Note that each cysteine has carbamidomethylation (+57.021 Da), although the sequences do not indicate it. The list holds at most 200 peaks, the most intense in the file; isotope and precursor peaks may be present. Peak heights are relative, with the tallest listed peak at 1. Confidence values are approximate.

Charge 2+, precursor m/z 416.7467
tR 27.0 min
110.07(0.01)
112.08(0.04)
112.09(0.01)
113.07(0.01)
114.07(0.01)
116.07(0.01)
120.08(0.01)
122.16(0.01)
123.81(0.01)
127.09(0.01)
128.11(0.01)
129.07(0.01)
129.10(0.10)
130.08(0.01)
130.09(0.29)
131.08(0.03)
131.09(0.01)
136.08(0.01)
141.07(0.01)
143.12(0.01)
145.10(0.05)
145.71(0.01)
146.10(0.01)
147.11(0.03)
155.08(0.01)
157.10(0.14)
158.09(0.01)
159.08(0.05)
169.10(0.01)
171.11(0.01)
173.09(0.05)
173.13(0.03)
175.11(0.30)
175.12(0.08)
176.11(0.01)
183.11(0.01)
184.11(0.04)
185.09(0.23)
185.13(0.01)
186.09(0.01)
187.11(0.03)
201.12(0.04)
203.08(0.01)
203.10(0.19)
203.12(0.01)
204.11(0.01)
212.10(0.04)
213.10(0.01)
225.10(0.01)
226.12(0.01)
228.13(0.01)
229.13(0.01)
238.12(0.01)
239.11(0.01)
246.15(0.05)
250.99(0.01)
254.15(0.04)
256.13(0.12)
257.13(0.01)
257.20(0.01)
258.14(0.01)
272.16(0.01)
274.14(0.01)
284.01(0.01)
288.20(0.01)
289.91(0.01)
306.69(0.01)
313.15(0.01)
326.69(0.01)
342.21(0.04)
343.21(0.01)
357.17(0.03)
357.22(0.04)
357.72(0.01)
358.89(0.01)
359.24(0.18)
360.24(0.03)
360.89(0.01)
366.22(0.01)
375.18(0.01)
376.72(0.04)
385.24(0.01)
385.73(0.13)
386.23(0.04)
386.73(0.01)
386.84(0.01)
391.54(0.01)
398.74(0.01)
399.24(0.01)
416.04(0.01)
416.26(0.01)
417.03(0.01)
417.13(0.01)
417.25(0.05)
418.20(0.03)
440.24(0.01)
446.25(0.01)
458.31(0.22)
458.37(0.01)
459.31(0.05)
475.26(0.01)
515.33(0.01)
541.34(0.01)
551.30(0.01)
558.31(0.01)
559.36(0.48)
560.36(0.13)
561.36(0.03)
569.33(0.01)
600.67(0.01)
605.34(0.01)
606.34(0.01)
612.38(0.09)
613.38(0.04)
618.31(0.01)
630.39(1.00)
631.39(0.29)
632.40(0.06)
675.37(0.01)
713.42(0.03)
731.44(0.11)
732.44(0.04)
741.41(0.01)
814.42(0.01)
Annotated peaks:
mz,ion
175.12,y1
246.15,y2
359.24,y3
458.31,y4
559.36,y5
630.39,y6
731.44,y7
203.10,b2
274.14,b3
375.18,b4
158.09,y1-NH3
229.13,y2-NH3
342.21,y3-NH3
541.34,y5-H2O
612.38,y6-H2O
306.69,y6-H2O++
713.42,y7-H2O
357.22,y7-H2O++
185.09,b2-H2O
256.13,b3-H2O
357.17,b4-H2O
175.11,a2
145.10,internal-TA-CO
155.08,internal-TA-H2O
173.09,internal-TA
173.13,internal-TV-CO
183.11,internal-TV-H2O
185.13,internal-LA
201.12,internal-TV
254.15,internal-ATV-H2O
272.16,internal-ATV
385.24,internal-ATVL
112.09,imm R-NH3
146.10,internal-TA-CO M+1
176.11,a2 M+1
186.09,b2-H2O M+1
204.11,b2 M+1
257.13,b3-H2O M+1
343.21,y3-NH3 M+1
357.72,y7-H2O++ M+1
360.24,y3 M+1
459.31,y4 M+1
560.36,y5 M+1
561.36,y5 M+2
631.39,y6 M+1
632.40,y6 M+2
732.44,y7 M+1
Top candidate: TTATVLAR
Assignment confidence: secure
Alternatives: -
Modified residues: none
Mass error: -3.1 ppm
Explained intensity: 72%
From protein: 60 kDa heat shock protein, mitochondrial (HSPD1, P10809)
Residues: 114-121
Species: Homo sapiens

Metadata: The material is from Homo sapiens. Fragmentation was carried out by HCD.